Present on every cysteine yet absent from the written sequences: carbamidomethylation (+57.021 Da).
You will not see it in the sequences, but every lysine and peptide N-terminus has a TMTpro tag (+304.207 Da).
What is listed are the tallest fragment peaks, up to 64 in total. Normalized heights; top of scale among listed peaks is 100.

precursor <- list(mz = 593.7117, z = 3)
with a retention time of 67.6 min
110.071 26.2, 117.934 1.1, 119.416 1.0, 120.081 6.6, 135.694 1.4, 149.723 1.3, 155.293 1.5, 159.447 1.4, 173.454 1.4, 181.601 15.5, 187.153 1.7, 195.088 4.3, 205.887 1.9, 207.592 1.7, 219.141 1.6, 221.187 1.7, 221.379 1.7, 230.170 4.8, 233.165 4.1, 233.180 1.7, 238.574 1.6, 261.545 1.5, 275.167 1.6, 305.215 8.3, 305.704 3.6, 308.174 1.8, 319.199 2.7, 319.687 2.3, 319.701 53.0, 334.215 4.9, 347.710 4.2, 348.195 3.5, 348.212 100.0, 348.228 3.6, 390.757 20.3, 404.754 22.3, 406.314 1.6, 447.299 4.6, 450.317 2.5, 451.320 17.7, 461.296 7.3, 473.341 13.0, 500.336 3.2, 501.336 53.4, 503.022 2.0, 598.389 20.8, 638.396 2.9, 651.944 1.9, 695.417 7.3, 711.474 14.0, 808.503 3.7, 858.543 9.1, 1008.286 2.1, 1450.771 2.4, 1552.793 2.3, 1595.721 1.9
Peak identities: 110.071 is imm H, 120.081 is imm F, 195.088 is internal HG, 305.215 is whole tag, 308.174 is internal HGL, 319.701 is b3^2, 348.212 is b4^2, 404.754 is b5^2, 451.320 is y1, 461.296 is b6^2, 473.341 is a2, 501.336 is b2, 598.389 is y2, 638.396 is b3, 695.417 is b4, 711.474 is y3, 808.503 is b5, 858.543 is y4
Potential peptides:
* PVHGLIFLFK (confidence 99%)
Mods: only the fixed ones | Calculated mass: 1778.1104 Da | Precursor error: +1.6 ppm | Bond coverage: 8 of 9 | Protein: Ubiquitin carboxyl-terminal hydrolase isozyme L5 (Uchl5, Q9WUP7) | Protein's organism: Mus musculus | Neutral mass: 1778.113 Da | Stretches of unproven order: P1-V2

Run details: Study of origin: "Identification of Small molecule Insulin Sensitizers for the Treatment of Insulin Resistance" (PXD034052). Species sampled: Mus musculus. Sample details: multiplex: pooled TMTpro-16plex channels of mixed experimental conditions. Cleavage enzyme: trypsin. Instrument: Orbitrap Eclipse (fragmentation by HCD).